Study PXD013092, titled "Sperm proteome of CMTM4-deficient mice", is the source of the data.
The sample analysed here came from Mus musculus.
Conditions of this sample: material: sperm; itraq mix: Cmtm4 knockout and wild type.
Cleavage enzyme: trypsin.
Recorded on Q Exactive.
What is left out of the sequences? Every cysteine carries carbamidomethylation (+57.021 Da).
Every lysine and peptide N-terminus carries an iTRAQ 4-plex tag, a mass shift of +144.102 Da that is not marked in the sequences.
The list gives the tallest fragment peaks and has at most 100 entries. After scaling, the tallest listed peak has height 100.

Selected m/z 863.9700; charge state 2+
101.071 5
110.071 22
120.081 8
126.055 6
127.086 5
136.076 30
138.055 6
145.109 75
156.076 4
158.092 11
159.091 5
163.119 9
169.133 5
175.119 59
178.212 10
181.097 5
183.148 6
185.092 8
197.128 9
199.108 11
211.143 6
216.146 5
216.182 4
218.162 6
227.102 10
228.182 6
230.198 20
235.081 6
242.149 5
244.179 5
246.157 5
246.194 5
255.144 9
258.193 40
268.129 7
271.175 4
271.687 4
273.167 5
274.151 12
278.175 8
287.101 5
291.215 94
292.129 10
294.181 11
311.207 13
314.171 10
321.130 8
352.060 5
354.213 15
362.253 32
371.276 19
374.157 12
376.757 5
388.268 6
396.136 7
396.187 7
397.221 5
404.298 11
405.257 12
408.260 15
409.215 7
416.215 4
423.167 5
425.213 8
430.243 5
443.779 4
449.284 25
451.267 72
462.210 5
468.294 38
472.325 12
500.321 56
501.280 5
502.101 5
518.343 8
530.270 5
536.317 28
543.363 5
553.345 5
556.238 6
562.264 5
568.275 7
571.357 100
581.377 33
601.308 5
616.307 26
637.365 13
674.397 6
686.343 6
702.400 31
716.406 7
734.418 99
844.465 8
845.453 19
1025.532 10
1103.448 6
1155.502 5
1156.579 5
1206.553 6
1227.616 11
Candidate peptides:
1) LLEAMYQPTSSAK - 99%
Chemical formula: C71[13C]6H127N17[15N]2O23S | Calculated mass: 1725.9215 Da | Explained intensity: 53% | Bond coverage: 11 of 12 | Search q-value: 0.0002 | From protein: Testis-specific serine/threonine-protein kinase 4 (Tssk4, Q9D411) | Protein's organism: Mus musculus | Observed mass: 1725.925 Da
Peaks accounted for:
b4	571.357
y6	734.418
y1	291.215
cleaved tag	145.109
b3	500.321
b1	258.193
y2	362.253
b5	702.400
imm(Y)	136.076
y4	536.317
y3	449.284
a1	230.198
y7-NH3	845.453
b2	371.276
y5	637.365
a3	472.325
int. PT	199.108
y10	1227.616
int. LEA	314.171
y8	1025.532
int. YQ	292.129
y7-H2O	844.465
y6-H2O	716.406
int. PT-H2O	181.097
int. MYQ	423.167
y9	1156.579
b4-H2O	553.345
a4	543.363
imm(Q)	101.071